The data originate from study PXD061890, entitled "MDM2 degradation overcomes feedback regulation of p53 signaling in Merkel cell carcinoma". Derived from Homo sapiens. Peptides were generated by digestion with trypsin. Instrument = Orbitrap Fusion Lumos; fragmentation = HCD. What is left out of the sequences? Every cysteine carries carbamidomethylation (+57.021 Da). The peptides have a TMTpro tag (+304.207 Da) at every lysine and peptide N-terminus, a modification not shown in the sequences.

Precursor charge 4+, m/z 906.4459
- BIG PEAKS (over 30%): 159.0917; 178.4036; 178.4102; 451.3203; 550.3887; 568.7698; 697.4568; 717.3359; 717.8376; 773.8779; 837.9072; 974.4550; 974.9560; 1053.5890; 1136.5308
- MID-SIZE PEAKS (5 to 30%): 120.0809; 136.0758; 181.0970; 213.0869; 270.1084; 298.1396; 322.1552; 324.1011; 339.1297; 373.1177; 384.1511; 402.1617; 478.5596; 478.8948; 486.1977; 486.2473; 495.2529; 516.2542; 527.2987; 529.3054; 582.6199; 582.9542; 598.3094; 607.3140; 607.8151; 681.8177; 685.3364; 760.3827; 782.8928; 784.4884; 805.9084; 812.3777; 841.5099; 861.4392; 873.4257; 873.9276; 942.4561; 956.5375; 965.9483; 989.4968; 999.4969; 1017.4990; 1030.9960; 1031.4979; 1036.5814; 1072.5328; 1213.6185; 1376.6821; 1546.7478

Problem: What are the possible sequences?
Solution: SHGSTSQM[Oxidation]PEALQASDLWYCPDGSFVK
Probability correct: 99%

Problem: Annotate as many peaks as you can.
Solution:
120.08 → immonium F
136.08 → immonium Y
159.09 → immonium W
213.09 → int(PD)
270.11 → int(PDG)
298.14 → int(PEA)
324.10 → int(YC)
373.12 → int(CPD)
402.16 → int(QASD)
451.32 → y1
486.25 → b7-H2O++
495.25 → b7++
527.30 → y7++
529.31 → b2
550.39 → y2
568.77 → b8++
598.31 → y8-H2O++
607.31 → y8++
607.82 → y8++ 13C
681.82 → b10++
697.46 → y3
717.34 → b11++
717.84 → b11++ 13C
773.88 → b12++
784.49 → y4
837.91 → b13++
841.51 → y5
861.44 → b6
873.43 → b14++
873.93 → b14++ 13C
956.54 → y6
965.95 → b16-NH3++
974.46 → b16++
974.96 → b16++ 13C
989.50 → b7
1031.00 → b17++
1031.50 → b17++ 13C
1053.59 → y7
1072.53 → b8-CH4SO
1136.53 → b8
1213.62 → y8
1376.68 → y9
1546.75 → b12

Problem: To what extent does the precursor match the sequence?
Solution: Theory gives m/z 906.4414; the error is then +5.0 ppm.

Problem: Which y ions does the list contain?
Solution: y1, y2, y3, y4, y5, y6, y7, y8 and y9.

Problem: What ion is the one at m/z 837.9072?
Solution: The ion observed at m/z 837.9072 is b13++. It represents the first 13 residues (SHGSTSQMPEALQ), charge 2+.

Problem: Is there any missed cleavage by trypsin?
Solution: Count: 0.